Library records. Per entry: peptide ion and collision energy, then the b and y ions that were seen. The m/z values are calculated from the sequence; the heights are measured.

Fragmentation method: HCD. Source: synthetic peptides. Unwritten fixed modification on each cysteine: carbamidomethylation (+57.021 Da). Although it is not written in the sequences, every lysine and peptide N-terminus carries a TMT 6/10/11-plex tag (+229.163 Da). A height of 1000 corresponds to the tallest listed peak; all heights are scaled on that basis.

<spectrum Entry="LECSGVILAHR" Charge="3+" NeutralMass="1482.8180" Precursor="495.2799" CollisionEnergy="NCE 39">
<peak_mz>156.593 175.119 192.111 248.653 305.195 312.178 343.254 383.215 472.297 496.299 609.383 632.328 708.452 719.360 765.473 776.381 852.505 875.449 988.534</peak_mz>
<y>40 890 30 70 50 120 370 560 370 950 710 170 70 170 90 1000 30 350 30</y>
<annotation>"y2++" "y1+" "y3++" "y4++" "y5++" "y2+" "b1+" "y3+" "b2+" "y4+" "y5+" "b3+" "y6+" "b4+" "y7+" "b5+" "y8+" "b6+" "b7+"</annotation>
</spectrum>

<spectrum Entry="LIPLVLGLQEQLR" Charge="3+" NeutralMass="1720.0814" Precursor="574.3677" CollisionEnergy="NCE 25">
<peak_mz>175.119 288.203 337.185 393.727 416.262 456.338 478.780 545.304 666.475 673.363 765.544 786.447 843.468 878.628 935.649 956.552 1048.733 1055.621</peak_mz>
<y>80 90 50 100 90 200 200 320 840 520 1000 170 1000 140 220 350 50 50</y>
<annotation>"y1+" "y2+" "y5++" "y6++" "y3+" "b2+" "y8++" "y4+" "b4+" "y5+" "b5+" "y6+" "y7+" "b6+" "b7+" "y8+" "b8+" "y9+"</annotation>
</spectrum>

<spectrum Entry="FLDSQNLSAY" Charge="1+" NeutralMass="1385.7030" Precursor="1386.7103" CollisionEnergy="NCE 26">
<peak_mz>377.239 490.323 605.350 692.382 820.440 934.483 1010.479 1047.567 1134.599 1205.636</peak_mz>
<y>120 170 820 170 380 640 20 1000 680 660</y>
<annotation>"b1+" "b2+" "b3+" "b4+" "b5+" "b6+" "y9+" "b7+" "b8+" "b9+"</annotation>
</spectrum>

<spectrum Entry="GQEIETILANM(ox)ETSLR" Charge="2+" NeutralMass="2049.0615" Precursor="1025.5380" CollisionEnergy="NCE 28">
<peak_mz>175.119 287.192 288.203 375.235 415.250 476.283 544.293 605.325 657.377 752.361 786.419 866.404 887.467 937.441 1000.551 1050.525 1113.635 1184.672 1264.657 1393.699 1506.783</peak_mz>
<y>580 200 100 110 390 490 1000 160 700 90 780 270 430 360 880 410 450 330 180 220 140</y>
<annotation>"y1+" "b1+" "y2+" "y3+" "b2+" "y4+" "b3+" "y5+" "b4+" "y6+" "b5+" "y7+" "b6+" "y8+" "b7+" "y9+" "b8+" "b9+" "y11+" "y12+" "y13+"</annotation>
</spectrum>

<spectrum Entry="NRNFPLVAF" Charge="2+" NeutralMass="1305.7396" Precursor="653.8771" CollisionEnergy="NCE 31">
<peak_mz>166.086 237.123 336.192 344.213 381.216 429.743 486.285 500.314 535.819 546.329 571.338 614.357 693.397 761.426 858.478 963.541 971.562 1070.631 1141.668</peak_mz>
<y>180 160 20 10 70 200 760 20 1000 40 640 20 10 90 10 20 240 140 50</y>
<annotation>"y1+" "y2+" "y3+" "b1+" "b4++" "b5++" "b6++" "b2+" "b7++" "y5+" "b8++" "b3+" "y6+" "b4+" "b5+" "y8+" "b6+" "b7+" "b8+"</annotation>
</spectrum>

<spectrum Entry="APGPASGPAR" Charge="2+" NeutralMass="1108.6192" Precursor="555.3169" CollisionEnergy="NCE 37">
<peak_mz>175.119 301.207 328.180 343.209 398.260 400.230 405.217 455.282 487.262 558.299 623.371 655.352 710.403 712.374 767.425 809.426 935.515</peak_mz>
<y>240 720 40 30 20 30 70 80 40 20 70 70 70 80 160 1000 70</y>
<annotation>"y1+" "b1+" "y7++" "y3+" "b2+" "y4+" "y9++" "b3+" "y5+" "y6+" "b5+" "y7+" "b6+" "y8+" "b7+" "y9+" "b9+"</annotation>
</spectrum>

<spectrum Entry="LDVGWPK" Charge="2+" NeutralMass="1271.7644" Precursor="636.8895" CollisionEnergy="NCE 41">
<peak_mz>343.254 376.276 458.281 473.328 557.350 614.371 659.408 716.429 800.450 815.498 930.525</peak_mz>
<y>370 310 750 1000 250 480 60 110 170 90 40</y>
<annotation>"b1+" "y1+" "b2+" "y2+" "b3+" "b4+" "y3+" "y4+" "b5+" "y5+" "y6+"</annotation>
</spectrum>

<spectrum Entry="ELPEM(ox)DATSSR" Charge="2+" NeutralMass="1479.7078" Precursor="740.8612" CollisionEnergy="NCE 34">
<peak_mz>175.119 262.151 349.183 359.213 450.231 472.297 521.268 569.350 636.295 698.392 783.330 960.455 1009.425</peak_mz>
<y>250 90 140 1000 50 620 710 50 110 220 10 30 20</y>
<annotation>"y1+" "y2+" "y3+" "b1+" "y4+" "b2+" "y5+" "b3+" "y6+" "b4+" "y7+" "b6+" "y9+"</annotation>
</spectrum>

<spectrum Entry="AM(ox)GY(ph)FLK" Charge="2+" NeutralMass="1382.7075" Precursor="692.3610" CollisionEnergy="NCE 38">
<peak_mz>301.207 376.276 448.243 489.360 505.264 636.428 748.294 879.458 895.362 936.479 1008.446</peak_mz>
<y>920 1000 170 270 50 270 60 80 40 360 70</y>
<annotation>"b1+" "y1+" "b2+" "y2+" "b3+" "y3+" "b4+" "y4+" "b5+" "y5+" "b6+"</annotation>
</spectrum>